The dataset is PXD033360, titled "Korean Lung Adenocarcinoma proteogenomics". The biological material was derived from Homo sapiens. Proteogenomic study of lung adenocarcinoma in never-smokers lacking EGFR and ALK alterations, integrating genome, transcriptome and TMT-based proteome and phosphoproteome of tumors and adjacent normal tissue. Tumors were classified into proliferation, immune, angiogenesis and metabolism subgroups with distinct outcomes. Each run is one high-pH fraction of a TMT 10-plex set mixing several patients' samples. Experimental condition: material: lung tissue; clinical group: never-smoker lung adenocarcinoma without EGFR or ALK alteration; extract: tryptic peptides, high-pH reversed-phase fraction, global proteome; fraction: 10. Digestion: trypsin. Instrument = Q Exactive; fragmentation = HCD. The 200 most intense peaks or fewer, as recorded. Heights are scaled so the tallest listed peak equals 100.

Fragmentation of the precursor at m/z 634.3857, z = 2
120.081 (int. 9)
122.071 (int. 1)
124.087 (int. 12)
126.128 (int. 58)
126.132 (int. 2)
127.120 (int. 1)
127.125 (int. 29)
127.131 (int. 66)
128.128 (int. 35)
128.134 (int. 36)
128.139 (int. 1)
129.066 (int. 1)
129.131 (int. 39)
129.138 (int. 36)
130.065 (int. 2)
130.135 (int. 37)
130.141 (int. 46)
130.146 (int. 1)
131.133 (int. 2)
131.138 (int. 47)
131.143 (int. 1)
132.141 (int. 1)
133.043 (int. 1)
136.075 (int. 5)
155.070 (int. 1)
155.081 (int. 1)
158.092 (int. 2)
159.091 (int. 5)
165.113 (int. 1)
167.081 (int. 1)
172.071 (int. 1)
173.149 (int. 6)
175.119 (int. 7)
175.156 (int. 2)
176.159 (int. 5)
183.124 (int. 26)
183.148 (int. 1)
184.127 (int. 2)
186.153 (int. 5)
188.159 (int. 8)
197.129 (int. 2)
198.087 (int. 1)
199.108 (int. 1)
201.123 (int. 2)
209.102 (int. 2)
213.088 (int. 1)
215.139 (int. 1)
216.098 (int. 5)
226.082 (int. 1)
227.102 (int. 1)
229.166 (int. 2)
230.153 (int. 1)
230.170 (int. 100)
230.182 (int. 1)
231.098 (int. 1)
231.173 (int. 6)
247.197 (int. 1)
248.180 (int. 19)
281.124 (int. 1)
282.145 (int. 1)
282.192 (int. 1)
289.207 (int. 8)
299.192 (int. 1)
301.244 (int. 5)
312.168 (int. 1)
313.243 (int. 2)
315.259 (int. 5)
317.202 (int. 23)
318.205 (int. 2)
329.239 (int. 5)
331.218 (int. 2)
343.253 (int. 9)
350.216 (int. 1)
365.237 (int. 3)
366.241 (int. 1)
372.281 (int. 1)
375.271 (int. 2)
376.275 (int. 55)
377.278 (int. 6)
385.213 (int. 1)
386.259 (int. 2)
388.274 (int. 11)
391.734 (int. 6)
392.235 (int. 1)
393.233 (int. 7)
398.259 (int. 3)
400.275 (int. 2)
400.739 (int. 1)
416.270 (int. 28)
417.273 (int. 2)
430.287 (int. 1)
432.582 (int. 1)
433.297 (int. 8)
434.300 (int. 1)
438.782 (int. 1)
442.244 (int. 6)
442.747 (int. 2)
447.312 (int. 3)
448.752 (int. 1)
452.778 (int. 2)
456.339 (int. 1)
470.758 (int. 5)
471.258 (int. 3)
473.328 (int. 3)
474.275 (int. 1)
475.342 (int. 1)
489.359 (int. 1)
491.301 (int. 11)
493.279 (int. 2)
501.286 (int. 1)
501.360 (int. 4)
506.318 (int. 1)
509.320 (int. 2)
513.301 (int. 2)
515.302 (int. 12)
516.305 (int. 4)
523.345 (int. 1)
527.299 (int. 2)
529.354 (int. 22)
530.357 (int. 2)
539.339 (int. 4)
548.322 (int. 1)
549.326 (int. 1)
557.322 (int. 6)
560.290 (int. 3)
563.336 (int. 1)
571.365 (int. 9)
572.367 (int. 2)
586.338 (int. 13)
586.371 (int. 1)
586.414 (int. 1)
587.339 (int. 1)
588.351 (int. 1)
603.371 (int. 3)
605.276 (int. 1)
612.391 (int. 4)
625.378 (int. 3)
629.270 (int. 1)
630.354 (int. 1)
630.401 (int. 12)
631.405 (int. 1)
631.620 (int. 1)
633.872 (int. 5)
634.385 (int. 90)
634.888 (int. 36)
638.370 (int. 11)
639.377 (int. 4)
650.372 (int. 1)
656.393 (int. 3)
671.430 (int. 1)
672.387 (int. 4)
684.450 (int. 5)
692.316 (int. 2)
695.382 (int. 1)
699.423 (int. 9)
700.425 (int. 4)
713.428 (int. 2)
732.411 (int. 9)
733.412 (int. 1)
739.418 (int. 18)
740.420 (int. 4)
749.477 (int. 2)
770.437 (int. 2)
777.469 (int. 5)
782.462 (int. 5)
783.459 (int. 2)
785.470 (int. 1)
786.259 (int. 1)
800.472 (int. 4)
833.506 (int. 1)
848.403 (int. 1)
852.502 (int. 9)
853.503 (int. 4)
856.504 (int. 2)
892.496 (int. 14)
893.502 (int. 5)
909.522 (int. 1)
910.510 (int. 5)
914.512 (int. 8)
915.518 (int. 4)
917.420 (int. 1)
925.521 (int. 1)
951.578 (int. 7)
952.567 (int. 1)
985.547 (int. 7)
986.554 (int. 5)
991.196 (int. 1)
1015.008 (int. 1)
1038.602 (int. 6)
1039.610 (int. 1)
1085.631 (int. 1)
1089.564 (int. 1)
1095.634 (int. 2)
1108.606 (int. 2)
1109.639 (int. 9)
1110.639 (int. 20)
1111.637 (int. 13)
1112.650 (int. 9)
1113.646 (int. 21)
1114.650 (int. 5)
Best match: [TMT6plex]-SVITFDK[TMT6plex]
Confidence in the match: 0.99
PTMs: a TMT 6/10/11-plex tag on the N-terminus and a TMT 6/10/11-plex tag on K7; Molecular formula: C53[13C]8H100N10[15N]2O16; Theoretical neutral mass: 1266.7589 Da; Bond coverage: 6 of 6; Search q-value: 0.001; Source protein: Sortilin-related receptor (SORL1, Q92673); Stretches of unproven order: none
Explained peaks: 376.275 = y1, 491.301 = y2, 638.370 = y3, 739.418 = y4, 852.502 = y5, 951.578 = y6, 317.202 = b1, 416.270 = b2, 529.354 = b3, 630.401 = b4, 777.469 = b5, 892.496 = b6, 474.275 = y2-17, 398.259 = b2-18, 612.391 = b4-18, 289.207 = a1, 388.274 = a2, 501.360 = a3, 749.477 = a5, 625.378 = prec-18(2+), 634.385 = prec(2+), 120.081 = imm F, 230.170 = whole tag, 126.128 = reporter, 126.132 = reporter, 127.120 = reporter, 127.125 = reporter, 127.131 = reporter, 128.128 = reporter, 128.134 = reporter, 128.139 = reporter, 129.131 = reporter, 129.138 = reporter, 130.135 = reporter, 130.141 = reporter, 130.146 = reporter, 131.133 = reporter, 131.138 = reporter, 131.143 = reporter, 132.141 = reporter isotope, 231.173 = whole tag isotope, 318.205 = b1 isotope, 377.278 = y1 isotope, 417.273 = b2 isotope, 530.357 = b3 isotope, 631.405 = b4 isotope, 634.888 = prec(2+) isotope, 639.377 = y3 isotope, 740.420 = y4 isotope, 853.503 = y5 isotope, 893.502 = b6 isotope